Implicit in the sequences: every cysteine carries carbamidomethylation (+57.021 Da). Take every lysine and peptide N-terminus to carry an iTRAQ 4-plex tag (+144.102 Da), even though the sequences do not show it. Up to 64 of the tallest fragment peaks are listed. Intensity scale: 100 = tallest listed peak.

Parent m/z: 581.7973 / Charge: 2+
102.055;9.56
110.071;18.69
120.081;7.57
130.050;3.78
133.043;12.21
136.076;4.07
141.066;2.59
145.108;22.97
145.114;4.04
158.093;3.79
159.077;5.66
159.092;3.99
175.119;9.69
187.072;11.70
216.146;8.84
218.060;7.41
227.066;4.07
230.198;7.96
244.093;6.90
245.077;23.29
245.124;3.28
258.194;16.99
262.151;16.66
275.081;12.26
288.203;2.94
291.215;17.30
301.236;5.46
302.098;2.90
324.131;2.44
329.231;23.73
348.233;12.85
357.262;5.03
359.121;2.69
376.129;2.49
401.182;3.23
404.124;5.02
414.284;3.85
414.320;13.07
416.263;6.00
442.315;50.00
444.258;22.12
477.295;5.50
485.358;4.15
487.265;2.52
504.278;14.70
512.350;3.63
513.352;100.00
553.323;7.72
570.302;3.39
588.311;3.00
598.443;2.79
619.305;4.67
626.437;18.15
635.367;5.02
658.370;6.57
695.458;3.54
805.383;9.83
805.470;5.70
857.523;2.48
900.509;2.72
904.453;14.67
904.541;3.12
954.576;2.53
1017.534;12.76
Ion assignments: {"216.15": "b1", "329.23": "b2", "442.32": "b3", "513.35": "b4", "626.44": "b5", "900.51": "b8", "245.08": "y2-H2O", "302.10": "y3-H2O", "359.12": "y4-H2O", "301.24": "a2", "414.32": "a3", "485.36": "a4", "598.44": "a5", "244.09": "GGE internal", "275.08": "CGG internal", "404.12": "CGGE internal", "102.06": "immonium E", "133.04": "immonium C(cam)", "145.11": "cleaved tag"}
Candidate: ALLALCGGED
Estimated confidence: very strong
Mods: only the fixed ones
Theoretical neutral mass: 1161.5822 Da
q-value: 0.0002
Protein match: Annexin A6 (Anxa6, P14824)
Taxon: Mus musculus
Measured neutral mass: 1161.580 Da
Residues the ladder does not order: C6-G8, E9-D10

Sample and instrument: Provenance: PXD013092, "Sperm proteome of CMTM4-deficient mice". Sample origin: Mus musculus. Digest: trypsin. The instrument in this experiment was Q Exactive.